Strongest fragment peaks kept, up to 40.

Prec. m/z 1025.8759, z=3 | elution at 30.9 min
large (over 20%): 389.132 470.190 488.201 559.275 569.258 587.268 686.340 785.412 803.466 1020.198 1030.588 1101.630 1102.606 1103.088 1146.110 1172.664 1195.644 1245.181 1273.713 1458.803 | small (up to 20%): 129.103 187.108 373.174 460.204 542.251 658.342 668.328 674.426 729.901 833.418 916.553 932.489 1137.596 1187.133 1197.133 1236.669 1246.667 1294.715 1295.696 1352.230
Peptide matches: {"VSGEDVVVSGANKEFVGQTAANIEQATKVK": "98%"}
PTMs: none | Precursor mass error: +5.7 ppm | Bond coverage: 15 of 29 | Organism: Methanococcus maripaludis
Peaks accounted for: y1-H2O at 129.103 | b2 at 187.108 | b4 at 373.174 | SGED internal at 389.132 | a5 at 460.204 | b5-H2O at 470.190 | b5 at 488.201 | a6 at 559.275 | b6-H2O at 569.258 | b6 at 587.268 | a7 at 658.342 | b7-H2O at 668.328 | y6 at 674.426 | b7 at 686.340 | y14++ at 729.901 | b8 at 785.412 | y7 at 803.466 | y8 at 916.553 | precursor-NH3+++ at 1020.198 | y9 at 1030.588 | y10 at 1101.630 | y21++ at 1102.606 | y22-NH3++ at 1137.596 | y22++ at 1146.110 | y11 at 1172.664 | y23-NH3++ at 1187.133 | y23++ at 1195.644 | y24-NH3++ at 1236.669 | y24++ at 1245.181 | y12 at 1273.713 | y25++ at 1294.715 | y26++ at 1352.230 | y14 at 1458.803

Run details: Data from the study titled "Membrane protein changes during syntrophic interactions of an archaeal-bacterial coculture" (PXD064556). The study's record names Nitratidesulfovibrio vulgaris str. Hildenborough and Methanococcus maripaludis S2. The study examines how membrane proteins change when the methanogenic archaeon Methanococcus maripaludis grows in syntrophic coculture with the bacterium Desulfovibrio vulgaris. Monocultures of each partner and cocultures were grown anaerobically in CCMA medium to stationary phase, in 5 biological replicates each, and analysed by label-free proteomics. Conditions of this sample: material: whole cells; medium: CCMA medium, anaerobic, 37 °C; time: stationary phase. The proteins underwent trypsin digestion. Instrument: Orbitrap Exploris 480, HCD.